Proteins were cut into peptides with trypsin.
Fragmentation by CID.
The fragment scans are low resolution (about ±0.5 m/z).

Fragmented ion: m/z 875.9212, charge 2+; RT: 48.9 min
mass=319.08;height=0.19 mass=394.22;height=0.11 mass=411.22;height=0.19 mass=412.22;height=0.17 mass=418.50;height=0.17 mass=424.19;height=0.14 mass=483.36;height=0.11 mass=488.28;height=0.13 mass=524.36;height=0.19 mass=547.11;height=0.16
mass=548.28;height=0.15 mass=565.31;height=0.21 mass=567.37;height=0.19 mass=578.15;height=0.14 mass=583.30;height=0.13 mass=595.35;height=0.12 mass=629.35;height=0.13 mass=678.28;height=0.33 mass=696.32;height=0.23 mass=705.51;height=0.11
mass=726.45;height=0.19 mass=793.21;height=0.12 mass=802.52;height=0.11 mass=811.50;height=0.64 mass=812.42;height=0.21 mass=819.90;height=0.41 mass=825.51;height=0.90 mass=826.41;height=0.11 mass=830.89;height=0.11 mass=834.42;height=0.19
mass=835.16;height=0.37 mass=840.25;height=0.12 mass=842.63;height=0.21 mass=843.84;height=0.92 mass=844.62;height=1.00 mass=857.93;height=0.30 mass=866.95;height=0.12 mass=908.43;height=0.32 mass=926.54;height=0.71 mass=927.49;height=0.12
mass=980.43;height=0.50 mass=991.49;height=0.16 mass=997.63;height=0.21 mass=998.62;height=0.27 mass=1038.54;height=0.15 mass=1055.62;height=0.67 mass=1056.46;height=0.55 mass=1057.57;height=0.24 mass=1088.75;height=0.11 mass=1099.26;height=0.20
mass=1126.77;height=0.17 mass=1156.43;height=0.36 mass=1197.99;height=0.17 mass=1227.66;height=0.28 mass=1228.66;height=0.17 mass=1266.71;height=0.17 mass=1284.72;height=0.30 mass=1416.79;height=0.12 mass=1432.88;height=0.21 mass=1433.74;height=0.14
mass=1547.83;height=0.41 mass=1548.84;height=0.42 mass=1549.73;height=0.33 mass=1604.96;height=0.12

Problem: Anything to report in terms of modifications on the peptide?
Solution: Yes, specifically oxidation on M10.

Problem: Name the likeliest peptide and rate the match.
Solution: LPAGGQATPM(+15.99)TYEVDGK
Match probability: 95%

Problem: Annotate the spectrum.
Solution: 524.36 = b6; 567.37 = a7; 595.35 = b7; 678.28 = y12++; 696.32 = b8; 726.45 = y14-H2O++; 811.50 = y7; 812.42 = y7 isotope; 866.95 = p-H2O++; 1038.54 = y9-NH3; 1055.62 = y9; 1056.46 = y9 isotope; 1156.43 = y10; 1227.66 = y11; 1228.66 = y11 isotope; 1432.88 = b14; 1433.74 = b14 isotope; 1547.83 = b15; 1548.84 = b15 isotope; 1604.96 = b16

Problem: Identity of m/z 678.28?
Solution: m/z 678.28 is labelled y12++, which refers to the last 12 residues (QATPMTYEVDGK), charge 2+.

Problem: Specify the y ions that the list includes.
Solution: y7, y9, y10, y11 and y12.

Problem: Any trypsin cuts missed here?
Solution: None.